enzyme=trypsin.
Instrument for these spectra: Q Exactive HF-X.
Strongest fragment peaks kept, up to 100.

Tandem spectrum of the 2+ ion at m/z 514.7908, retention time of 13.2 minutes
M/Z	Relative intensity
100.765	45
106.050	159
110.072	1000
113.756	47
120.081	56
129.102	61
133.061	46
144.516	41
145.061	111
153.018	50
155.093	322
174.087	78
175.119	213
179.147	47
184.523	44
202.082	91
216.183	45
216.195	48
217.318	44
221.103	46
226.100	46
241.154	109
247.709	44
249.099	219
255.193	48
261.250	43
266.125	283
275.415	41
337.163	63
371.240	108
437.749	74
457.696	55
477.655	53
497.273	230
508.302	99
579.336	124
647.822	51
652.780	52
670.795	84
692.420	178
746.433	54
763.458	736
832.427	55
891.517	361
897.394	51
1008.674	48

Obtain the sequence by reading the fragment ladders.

The neutral mass calculated from the precursor m/z 514.7908 and charge 2+ is 1027.567 Da.

Beginning at water plus a proton (19.018), read the y ions from the C-terminus:
y1 175.119: +156.101 = R
y3 371.240: +196.121 = a gap that may be P + V (this step gives no order)
y4 508.302: +137.062 = H
y5 579.336: +71.034 = A
y6 692.420: +113.084 = L/I
y7 763.458: +71.038 = A
y8 891.517: +128.059 = Q
Whole peptide (MH+) minus the last y ion: 137.06 = H

For the b series, read from the N-terminus and start from a proton (1.007):
b2 266.125: +265.118 = a gap that may be H + Q (this step gives no order)
b3 337.163: +71.038 = A

Together the steps give HQALAH[196.121]R, with each open stretch written as its mass. Each L may be isoleucine.

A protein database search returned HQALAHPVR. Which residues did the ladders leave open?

196.121 Da is PV, whose residues add up to 196.121.
Peptide mass: 1027.568 Da (calculated).

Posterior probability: 0.99
Explained peaks: 175.119: y1 | 371.240: y3 | 508.302: y4 | 579.336: y5 | 692.420: y6 | 763.458: y7 | 891.517: y8 | 266.125: b2 | 337.163: b3 | 746.433: y7-NH3 | 437.749: y8-NH3^2 | 249.099: b2-NH3 | 110.072: imm H